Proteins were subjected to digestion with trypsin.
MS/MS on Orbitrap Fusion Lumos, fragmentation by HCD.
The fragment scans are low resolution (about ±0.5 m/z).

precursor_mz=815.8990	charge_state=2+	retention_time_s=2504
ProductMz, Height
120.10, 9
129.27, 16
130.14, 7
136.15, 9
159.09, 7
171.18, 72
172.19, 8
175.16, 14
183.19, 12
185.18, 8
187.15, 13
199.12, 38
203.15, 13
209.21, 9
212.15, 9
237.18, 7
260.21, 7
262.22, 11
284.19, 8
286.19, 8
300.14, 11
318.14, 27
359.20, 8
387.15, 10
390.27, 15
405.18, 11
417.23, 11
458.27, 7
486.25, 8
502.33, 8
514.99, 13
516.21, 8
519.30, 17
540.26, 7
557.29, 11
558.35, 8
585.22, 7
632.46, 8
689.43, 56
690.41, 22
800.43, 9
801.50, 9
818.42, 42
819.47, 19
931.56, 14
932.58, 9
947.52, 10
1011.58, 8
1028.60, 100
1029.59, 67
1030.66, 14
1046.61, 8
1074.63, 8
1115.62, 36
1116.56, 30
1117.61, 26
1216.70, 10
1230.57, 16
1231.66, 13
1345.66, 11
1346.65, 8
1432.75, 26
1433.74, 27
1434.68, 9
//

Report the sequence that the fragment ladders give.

Precursor m/z = 815.8990, charge = 2+, neutral mass = 1629.783 Da.

The y-ion series, read from the C-terminus, with a start of 19.018 (water plus a proton):
y1 175.16: +156.14 = R
y2 262.22: +87.06 = S
y3 390.27: +128.05 = K/Q
y4 519.30: +129.03 = E
y5 632.46: +113.16 = L/I
y6 689.43: +56.97 = G
y7 818.42: +128.99 = E
y8 931.56: +113.14 = L/I
y9 1028.60: +97.04 = P
y10 1115.62: +87.02 = S
y11 1230.57: +114.95 = D
y12 1345.66: +115.09 = D
y13 1432.75: +87.09 = S
Between the last y ion and the whole peptide (MH+): 198.04 = possibly P + T, or V + V (order not shown)

b ladder, read from the N-terminal end, beginning with a proton (1.007):
b2 199.12: +198.11 = possibly P + T, or V + V (order not shown)
b3 286.19: +87.07 = S

Result: (198.11 Da)SDDSPLEGLE(K/Q)SR, incomplete where a mass is shown. L = Leu or Ile.

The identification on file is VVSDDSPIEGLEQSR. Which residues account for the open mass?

The gap of 198.11 is VV, calculated 198.137.
Whole peptide: calculated 1629.785 Da, measured 1629.783.

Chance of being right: 99%
What each peak is: y(1) +R = 175.16; y(2) +S = 262.22; y(3) +Q = 390.27; y(4) +E = 519.30; y(5) +L = 632.46; y(6) +G = 689.43; y(7) +E = 818.42; y(8) +I = 931.56; y(9) +P = 1028.60; y(9)^2 = 514.99; y(10) +S = 1115.62; y(11) +D = 1230.57; y(12) +D = 1345.66; y(13) +S = 1432.75; b(2) +VV = 199.12; b(3) +S = 286.19; y(4)-NH3 = 502.33; y(7)-H2O = 800.43; y(7)-NH3 = 801.50; y(9)-NH3 = 1011.58; b(6)-H2O = 585.22; a(2) = 171.18; y(6)+i = 690.41; y(7)+i = 819.47; y(8)+i = 932.58; y(9)+i = 1029.59; y(10)+i = 1116.56; y(11)+i = 1231.66; y(12)+i = 1346.65; y(13)+i = 1433.74